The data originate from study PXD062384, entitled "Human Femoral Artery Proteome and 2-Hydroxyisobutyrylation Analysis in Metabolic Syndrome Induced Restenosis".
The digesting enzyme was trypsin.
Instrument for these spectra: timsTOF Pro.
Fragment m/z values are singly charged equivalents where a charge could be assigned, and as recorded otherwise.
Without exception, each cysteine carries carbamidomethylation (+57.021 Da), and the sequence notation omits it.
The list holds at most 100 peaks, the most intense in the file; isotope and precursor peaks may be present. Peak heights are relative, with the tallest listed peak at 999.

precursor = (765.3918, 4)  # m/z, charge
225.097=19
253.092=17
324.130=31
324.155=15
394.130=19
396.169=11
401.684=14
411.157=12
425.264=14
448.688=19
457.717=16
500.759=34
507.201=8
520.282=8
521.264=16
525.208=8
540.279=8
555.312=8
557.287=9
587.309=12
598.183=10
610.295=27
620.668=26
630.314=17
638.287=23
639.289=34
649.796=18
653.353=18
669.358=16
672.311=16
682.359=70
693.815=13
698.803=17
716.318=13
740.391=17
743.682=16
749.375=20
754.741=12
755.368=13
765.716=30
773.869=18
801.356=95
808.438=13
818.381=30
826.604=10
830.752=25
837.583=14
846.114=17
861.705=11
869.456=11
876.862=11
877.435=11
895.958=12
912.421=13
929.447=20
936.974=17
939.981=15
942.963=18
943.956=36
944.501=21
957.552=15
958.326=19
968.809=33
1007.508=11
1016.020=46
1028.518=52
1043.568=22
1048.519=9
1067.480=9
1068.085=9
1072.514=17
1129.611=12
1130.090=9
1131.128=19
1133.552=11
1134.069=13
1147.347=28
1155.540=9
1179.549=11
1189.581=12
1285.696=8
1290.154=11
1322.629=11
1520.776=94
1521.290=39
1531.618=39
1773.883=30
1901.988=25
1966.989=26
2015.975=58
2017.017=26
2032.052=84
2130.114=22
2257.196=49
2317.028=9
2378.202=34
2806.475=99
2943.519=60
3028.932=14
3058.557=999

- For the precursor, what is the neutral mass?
  Result 3057.538 Da; calc: (m/z − 1.00728) × 4.

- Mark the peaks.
  425.26 (y3); 682.36 (y5); 1043.57 (y8); 1285.70 (y10); 1901.99 (y16); 1016.02 (y17²⁺); 2130.11 (y18); 1129.61 (y19²⁺); 2806.48 (y24); 2943.52 (y25); 253.09 (b2); 324.13 (b3); 411.16 (b4); 525.21 (b5); 638.29 (b6); 801.36 (b7); 929.45 (b8); 1028.52 (b9); 716.32 (b13²⁺); 1773.88 (b16); 2015.98 (b18); 755.37 (b20³⁺); 1007.51 (y17-NH3²⁺); 507.20 (b5-H2O); 912.42 (b8-NH3); 225.10 (a2); 610.30 (a6); 3058.56 (precursor)

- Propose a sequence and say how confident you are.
  DHASNIYKVEGGCITKLETFIQEHLR (confidence 0.99)